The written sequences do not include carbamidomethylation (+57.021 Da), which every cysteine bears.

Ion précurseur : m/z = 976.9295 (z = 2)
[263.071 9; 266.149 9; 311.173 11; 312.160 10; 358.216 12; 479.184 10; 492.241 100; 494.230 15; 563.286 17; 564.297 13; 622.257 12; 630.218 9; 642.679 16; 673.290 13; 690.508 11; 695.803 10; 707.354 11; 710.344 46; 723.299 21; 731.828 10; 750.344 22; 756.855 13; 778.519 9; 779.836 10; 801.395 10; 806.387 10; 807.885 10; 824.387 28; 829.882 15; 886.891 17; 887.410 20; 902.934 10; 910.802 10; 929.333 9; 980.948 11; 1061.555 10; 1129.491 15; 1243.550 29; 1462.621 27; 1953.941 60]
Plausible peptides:
  RYDDTVDTYNFAPVNY	45%
  other	55%
Marked peaks: {"y4": 492.24, "y5": 563.29, "b10²⁺": 622.26, "b11²⁺": 695.80, "y6": 710.34, "b6": 750.34, "b13²⁺": 779.84, "y7": 824.39, "b9": 1129.49}

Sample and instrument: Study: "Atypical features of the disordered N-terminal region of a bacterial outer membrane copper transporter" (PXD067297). The specimen is from Caulobacter vibrioides NA1000. Proteolysis was carried out with trypsin. The measurements were made on timsTOF Pro.